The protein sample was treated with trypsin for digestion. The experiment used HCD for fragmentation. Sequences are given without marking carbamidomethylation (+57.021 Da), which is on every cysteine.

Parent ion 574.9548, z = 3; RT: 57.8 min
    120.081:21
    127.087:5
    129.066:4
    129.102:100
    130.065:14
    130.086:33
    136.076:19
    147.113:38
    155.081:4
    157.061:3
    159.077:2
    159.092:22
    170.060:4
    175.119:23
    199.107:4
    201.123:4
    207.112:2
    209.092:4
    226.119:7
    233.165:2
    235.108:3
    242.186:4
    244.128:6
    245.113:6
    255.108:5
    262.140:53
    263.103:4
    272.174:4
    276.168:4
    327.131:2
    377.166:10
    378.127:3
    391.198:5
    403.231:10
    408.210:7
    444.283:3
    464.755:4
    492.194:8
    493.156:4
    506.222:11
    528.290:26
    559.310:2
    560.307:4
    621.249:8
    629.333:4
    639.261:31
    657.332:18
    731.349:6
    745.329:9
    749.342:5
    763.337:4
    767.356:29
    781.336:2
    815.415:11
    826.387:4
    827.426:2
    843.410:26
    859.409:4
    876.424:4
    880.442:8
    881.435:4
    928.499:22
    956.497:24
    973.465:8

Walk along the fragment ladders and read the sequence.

Taking the precursor at m/z 574.9548 with its charge of 3+, we get a neutral mass of 1721.843 Da.

y ladder, starting at 19.018 for water plus a proton, read from the C-terminus:
y1 147.113: +128.095 = K
y2 262.140: +115.027 = D
y3 377.166: +115.026 = D
y4 492.194: +115.028 = D
y5 639.261: +147.067 = F
y6 767.356: +128.095 = K
y7 880.442: +113.086 = L/I
From the last y ion to the whole peptide (MH+): 842.41 = a gap, left open

The b-ion series, read from the N-terminus, with a start of 1.007 (one proton):
b? 528.290: +527.283 = a gap, left open
b? 657.332: +129.042 = E
b? 843.410: +186.078 = W
b? 956.497: +113.087 = L/I

So far the sequence reads [527.283 Da]EWLKFDDDK, with masses in place of the unread parts. L stands for leucine or isoleucine, which have the same mass.

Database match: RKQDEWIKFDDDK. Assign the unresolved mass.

Gap 527.283 -> RKQD (527.282)
Its calculated mass is 1721.837 Da, and the precursor gives 1721.843.

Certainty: 99%
Labelled peaks:
129.102: y1-H2O
262.140: y2
147.113: y1
130.086: y1-NH3
639.261: y5
767.356: y6
528.290: b4
843.410: b6
956.497: b7
159.092: immonium W
928.499: a7
120.081: immonium F
657.332: b5
506.222: int. KFDD
815.415: a6
377.166: y3
621.249: y5-H2O
492.194: y4
880.442: y7
245.113: y2-NH3
244.128: y2-H2O
391.198: int. KFD
749.342: y6-H2O
493.156: int. FDDD
629.333: a5
242.186: int. IK
263.103: int. FD
826.387: b6-NH3
235.108: int. FD-CO
378.127: int. FDD